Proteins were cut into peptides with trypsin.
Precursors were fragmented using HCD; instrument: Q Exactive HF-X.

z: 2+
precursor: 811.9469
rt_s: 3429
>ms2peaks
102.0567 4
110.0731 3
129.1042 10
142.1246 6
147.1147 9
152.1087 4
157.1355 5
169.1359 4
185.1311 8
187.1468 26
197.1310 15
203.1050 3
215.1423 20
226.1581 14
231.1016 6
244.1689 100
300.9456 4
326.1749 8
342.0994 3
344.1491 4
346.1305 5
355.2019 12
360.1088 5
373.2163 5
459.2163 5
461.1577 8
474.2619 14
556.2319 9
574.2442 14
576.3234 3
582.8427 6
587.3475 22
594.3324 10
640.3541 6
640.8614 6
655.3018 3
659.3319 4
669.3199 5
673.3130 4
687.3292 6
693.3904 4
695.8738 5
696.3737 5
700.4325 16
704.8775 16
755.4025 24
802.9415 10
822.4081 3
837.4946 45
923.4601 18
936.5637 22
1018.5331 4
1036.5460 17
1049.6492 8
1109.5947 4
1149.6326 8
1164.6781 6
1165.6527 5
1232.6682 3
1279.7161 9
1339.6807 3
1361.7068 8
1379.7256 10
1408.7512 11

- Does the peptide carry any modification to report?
  No, there is none to report.

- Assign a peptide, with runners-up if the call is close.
  LTEDDLVHILTEPK - very high

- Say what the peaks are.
  102.06: immonium E | 110.07: immonium H | 129.10: y1-H2O | 147.11: y1 | 187.15: a2 | 197.13: b2-H2O | 203.11: TE-CO internal | 215.14: b2 | 226.16: y2-H2O | 231.10: TE internal | 244.17: y2 | 326.17: b3-H2O | 342.10: EDD-H2O internal | 344.15: DDL internal | 346.13: TED internal | 355.20: y3-H2O | 360.11: EDD internal | 373.22: y3 | 459.22: b4 | 461.16: TEDD internal | 474.26: y4 | 556.23: b5-H2O | 574.24: b5 | 582.84: y10++ | 587.35: y5 | 640.35: y11++ | 640.86: y11++ isotope | 659.33: a6 | 669.32: b6-H2O | 687.33: b6 | 695.87: y12-H2O++ | 696.37: y12-H2O++ isotope | 700.43: y6 | 704.88: y12++ | 755.40: y13++ | 802.94: prec-H2O++ | 837.49: y7 | 923.46: b8 | 936.56: y8 | 1018.53: b9-H2O | 1036.55: b9 | 1049.65: y9 | 1149.63: b10 | 1164.68: y10 | 1232.67: b11-H2O | 1279.72: y11 | 1361.71: b12-H2O | 1379.73: b12 | 1408.75: y12

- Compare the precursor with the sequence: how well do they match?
  The mass error is +14.1 ppm, as the calculated m/z is 811.9354.

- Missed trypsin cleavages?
  There are none.

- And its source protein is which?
  ATP-dependent Clp protease ATP-binding subunit ClpX (clpX, A0A2R7ZZM6, Carnobacterium divergens), residues 311 to 324.